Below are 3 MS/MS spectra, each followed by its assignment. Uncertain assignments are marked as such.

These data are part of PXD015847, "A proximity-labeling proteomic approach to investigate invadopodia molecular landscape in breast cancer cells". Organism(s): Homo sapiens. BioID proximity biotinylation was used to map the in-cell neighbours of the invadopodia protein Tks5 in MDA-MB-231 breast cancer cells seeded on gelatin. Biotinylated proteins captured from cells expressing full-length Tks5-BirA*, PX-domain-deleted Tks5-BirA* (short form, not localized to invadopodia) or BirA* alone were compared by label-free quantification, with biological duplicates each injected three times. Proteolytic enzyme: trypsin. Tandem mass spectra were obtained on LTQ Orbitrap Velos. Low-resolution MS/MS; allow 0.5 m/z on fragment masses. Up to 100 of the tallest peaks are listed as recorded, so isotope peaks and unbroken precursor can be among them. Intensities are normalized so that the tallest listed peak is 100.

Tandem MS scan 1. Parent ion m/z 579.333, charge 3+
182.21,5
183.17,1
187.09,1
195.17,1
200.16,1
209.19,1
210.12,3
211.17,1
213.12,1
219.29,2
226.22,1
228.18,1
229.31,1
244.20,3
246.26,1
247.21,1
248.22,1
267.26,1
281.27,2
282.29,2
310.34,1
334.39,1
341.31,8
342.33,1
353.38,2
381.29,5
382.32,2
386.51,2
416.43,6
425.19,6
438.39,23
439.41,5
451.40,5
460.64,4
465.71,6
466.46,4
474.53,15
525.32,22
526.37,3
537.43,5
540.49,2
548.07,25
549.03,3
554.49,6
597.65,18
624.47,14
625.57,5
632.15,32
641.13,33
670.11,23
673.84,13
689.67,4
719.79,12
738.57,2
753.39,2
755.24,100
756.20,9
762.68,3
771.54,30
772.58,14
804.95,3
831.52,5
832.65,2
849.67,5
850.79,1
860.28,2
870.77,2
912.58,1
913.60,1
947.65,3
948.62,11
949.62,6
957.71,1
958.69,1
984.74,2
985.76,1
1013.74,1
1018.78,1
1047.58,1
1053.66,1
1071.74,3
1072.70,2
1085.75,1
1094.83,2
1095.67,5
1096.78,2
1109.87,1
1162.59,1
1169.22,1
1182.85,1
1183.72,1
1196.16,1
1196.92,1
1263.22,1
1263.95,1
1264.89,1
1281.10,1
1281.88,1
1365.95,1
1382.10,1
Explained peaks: [(755.24, "y14++"), (641.13, "b12-H2O++"), (771.54, "y7+"), (548.07, "b10-H2O++"), (438.39, "y4+"), (670.11, "y12++"), (525.32, "y5+"), (597.65, "b11-H2O++"), (474.53, "b9-H2O++"), (624.47, "y6+"), (772.58, "y7+ M+1"), (719.79, "y13++"), (948.62, "b9-NH3+"), (341.31, "y3+"), (554.49, "b5+"), (949.62, "b9-NH3+ M+1"), (439.41, "y4+ M+1"), (625.57, "y6+ M+1"), (1095.67, "b10-NH3+"), (537.43, "b5-NH3+"), (381.29, "b4-NH3+"), (244.20, "y2+"), (210.12, "b2-H2O+"), (947.65, "b9-H2O+"), (526.37, "y5+ M+1"), (1096.78, "b10-NH3+ M+1")]
Ranking:
- QVAVRPQSVFVSPPPK [firm, 99%]
Share of listed intensity explained: 70% | Protein match: SH3 and PX domain-containing protein 2A (SH3PXD2A, Q5TCZ1) | Neutral mass: 1734.977 Da | Order taken from the database: Q1-V2, P6-V9, P15-K16

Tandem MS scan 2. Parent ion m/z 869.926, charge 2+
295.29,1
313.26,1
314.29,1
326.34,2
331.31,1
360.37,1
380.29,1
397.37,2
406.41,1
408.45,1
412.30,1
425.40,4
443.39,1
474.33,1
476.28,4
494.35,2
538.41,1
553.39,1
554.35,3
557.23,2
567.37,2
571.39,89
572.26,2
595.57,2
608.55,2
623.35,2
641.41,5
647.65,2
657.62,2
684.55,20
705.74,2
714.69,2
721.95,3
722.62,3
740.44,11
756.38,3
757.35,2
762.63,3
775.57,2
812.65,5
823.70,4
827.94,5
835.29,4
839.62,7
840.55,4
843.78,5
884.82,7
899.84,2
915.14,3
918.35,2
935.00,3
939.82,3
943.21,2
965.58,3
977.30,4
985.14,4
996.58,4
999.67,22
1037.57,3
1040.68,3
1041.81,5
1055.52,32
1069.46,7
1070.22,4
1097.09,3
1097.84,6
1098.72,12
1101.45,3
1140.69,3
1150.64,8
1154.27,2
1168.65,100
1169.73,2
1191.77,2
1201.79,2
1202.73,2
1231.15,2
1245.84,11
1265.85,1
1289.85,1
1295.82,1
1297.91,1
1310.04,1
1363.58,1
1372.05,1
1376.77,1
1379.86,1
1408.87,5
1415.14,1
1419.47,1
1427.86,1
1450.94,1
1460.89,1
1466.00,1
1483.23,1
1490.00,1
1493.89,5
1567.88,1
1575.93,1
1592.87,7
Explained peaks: [(1168.65, "b9+"), (571.39, "y5+"), (1055.52, "b8+"), (684.55, "y6+"), (1150.64, "b9-H2O+"), (1592.87, "b13+"), (1037.57, "b8-H2O+"), (1140.69, "a9+"), (554.35, "y5-NH3+"), (1169.73, "b9+ M+1"), (572.26, "y5+ M+1")]
Ranking:
- SYLTC(+57.02)HHRLHTGEK [fair, 80%]
Neutral mass: 1737.837 Da

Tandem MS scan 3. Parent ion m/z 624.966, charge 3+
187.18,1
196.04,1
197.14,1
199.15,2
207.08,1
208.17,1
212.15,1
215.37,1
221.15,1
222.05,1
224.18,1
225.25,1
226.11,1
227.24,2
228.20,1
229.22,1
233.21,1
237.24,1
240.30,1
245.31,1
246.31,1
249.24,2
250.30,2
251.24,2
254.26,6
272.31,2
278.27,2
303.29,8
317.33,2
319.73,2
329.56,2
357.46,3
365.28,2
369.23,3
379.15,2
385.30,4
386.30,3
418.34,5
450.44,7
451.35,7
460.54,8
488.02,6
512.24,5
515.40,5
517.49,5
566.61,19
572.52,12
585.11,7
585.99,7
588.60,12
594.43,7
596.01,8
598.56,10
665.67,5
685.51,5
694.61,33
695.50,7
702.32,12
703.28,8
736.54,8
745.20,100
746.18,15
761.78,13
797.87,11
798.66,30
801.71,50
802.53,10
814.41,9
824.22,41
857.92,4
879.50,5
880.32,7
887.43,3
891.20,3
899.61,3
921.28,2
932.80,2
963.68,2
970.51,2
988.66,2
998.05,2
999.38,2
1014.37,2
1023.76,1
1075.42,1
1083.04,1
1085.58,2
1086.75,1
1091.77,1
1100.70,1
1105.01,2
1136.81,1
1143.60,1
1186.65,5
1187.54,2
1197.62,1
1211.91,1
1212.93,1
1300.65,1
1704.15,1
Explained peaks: [(745.20, "b15++"), (801.71, "b16++"), (572.52, "y11++"), (702.32, "y13++ or a7+"), (254.26, "y2-H2O+"), (385.30, "y3+")]
Ranking:
- EDPAGMEASTMPISALPR [tentative, 60%]
Neutral mass: 1871.876 Da